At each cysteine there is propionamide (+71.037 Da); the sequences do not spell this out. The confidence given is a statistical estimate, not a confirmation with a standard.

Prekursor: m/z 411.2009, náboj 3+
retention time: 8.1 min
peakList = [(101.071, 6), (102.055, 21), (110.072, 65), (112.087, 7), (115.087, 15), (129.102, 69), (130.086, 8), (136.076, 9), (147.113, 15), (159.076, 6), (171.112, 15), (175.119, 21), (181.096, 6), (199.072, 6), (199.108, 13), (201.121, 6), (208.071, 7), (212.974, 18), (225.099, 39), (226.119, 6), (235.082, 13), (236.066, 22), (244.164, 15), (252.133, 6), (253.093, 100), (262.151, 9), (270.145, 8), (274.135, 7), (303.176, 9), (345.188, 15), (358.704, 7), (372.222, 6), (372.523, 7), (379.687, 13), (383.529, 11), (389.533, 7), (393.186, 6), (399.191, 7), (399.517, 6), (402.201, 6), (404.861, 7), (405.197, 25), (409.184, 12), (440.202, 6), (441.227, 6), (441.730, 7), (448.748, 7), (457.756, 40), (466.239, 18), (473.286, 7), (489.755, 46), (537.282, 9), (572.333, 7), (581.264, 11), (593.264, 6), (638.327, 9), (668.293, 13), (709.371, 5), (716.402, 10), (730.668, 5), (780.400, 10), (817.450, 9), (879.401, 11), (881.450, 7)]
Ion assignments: immonium Q = 101.071, immonium H = 110.072, immonium R-NH3 = 112.087, immonium Y = 136.076, y1 = 175.119, b2 = 225.099, b5-NH3++ = 274.135, y2 = 303.176, precursor-H2O+++ = 405.197, y7++ = 440.202, y3 = 466.239, y4 = 581.264, y5 = 668.293, y7 = 879.401
Interpretation: HSKPNSDYQR (fairly high, 90%)
Modifications: none; Elemental formula: C51H78N18O18; Theoretical neutral mass: 1230.5741 Da; Matched intensity: 27%; Backbone bonds with an ion: 7 of 9; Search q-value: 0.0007; Protein match: Superkiller complex protein 3 (SKIC3, A0A3Q1M8Y4); Position in protein: 1360-1369; Taxon: Bos taurus; Residues whose order the peaks leave open: H1-S2, P4-N5
Likely also present: DHPTAATKM[+15.9949]SR (3+), giving b2 = 253.093, y2 = 262.151, y3 = 409.184, y4 = 537.282, b6 = 593.264, y5 = 638.327, y7 = 780.400, y8 = 881.450

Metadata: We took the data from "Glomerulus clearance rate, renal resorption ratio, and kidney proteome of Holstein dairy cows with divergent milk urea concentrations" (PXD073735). The biological material was derived from Bos taurus. Sample details: strain: German Holstein; material: kidney cortex and medulla; medium: total mixed ration, 15% crude protein. Peptides were produced with trypsin as the protease. The experiment used Q Exactive HF as its mass spectrometer.